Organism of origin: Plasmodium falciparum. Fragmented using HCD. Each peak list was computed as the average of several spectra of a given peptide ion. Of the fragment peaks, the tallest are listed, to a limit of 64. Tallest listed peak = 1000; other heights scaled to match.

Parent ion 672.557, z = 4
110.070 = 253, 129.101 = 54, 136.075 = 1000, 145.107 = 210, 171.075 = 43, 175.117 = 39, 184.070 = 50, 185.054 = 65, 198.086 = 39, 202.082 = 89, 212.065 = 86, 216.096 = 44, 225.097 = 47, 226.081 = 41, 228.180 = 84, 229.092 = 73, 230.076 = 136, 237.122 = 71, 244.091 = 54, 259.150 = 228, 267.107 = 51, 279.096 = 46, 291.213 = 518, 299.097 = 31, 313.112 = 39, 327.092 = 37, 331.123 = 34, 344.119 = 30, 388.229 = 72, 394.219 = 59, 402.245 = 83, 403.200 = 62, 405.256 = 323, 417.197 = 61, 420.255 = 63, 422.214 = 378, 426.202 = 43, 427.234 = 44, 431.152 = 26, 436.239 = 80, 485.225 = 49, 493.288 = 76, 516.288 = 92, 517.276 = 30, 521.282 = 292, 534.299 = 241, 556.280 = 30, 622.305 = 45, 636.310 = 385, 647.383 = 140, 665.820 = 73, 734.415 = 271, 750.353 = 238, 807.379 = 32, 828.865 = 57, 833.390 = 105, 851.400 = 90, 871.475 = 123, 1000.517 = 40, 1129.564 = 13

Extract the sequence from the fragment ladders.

The precursor m/z of 672.557 at charge 4+ translates to a neutral mass of 2686.199 Da.

y series, reading in from the C-terminus, initial value water plus a proton (19.018):
y1 291.213: +272.195 = K(+144.10)
y2 405.256: +114.043 = N
y3 534.299: +129.043 = E
y4 647.383: +113.084 = L/I
y5 734.415: +87.032 = S
y6 871.475: +137.060 = H
y7 1000.517: +129.042 = E
y8 1129.564: +129.047 = E
Beyond the last y ion, up to the whole peptide (MH+): 1557.64 = an unresolved gap

b ladder from the N-terminus, baseline proton = 1.007:
b1 259.150: +258.143 = N with the terminal +144.10
b2 422.214: +163.064 = Y
b3 521.282: +99.068 = V
b4 636.310: +115.028 = D
b5 750.353: +114.043 = N
b6 851.400: +101.047 = T

Across the two ladders, b 851.400 to the complement of y 1129.564: 707.25 = an unresolved gap

Sequence with mass gaps: [+144.1021]-NYVDNT(707.25 Da)EEHSLENK[+144.1021]. Each L may be isoleucine.

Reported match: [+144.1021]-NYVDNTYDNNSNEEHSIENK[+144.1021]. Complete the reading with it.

Gap 707.25 -> YDNNSN (707.251)
The peptide's calculated mass is 2686.199 Da.

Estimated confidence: secure
Peak identities: 291.21 y1; 405.26 y2; 534.30 y3; 647.38 y4; 734.42 y5; 871.48 y6; 436.24 y6²⁺; 1000.52 y7; 1129.56 y8; 622.31 y9²⁺; 665.82 y10²⁺; 259.15 b1; 422.21 b2; 521.28 b3; 636.31 b4; 750.35 b5; 851.40 b6; 388.23 y2-NH3; 516.29 y3-H2O; 517.28 y3-NH3; 427.23 y6-H2O²⁺; 556.28 y8-H2O²⁺; 828.87 y13-NH3²⁺; 833.39 b6-H2O; 394.22 a2; 493.29 a3; 184.07 internal NS-H2O; 198.09 internal NT-H2O; 202.08 internal NS; 216.10 internal NT; 225.10 internal HS; 226.08 internal NE-H2O; 229.09 internal NN; 230.08 internal DN; 244.09 internal NE; 267.11 internal EH; 279.10 internal YD; 313.11 internal DNT-H2O; 331.12 internal DNT; 344.12 internal DNN; 431.15 internal DNNS; 110.07 immonium H; 136.08 immonium Y; 145.11 tag ion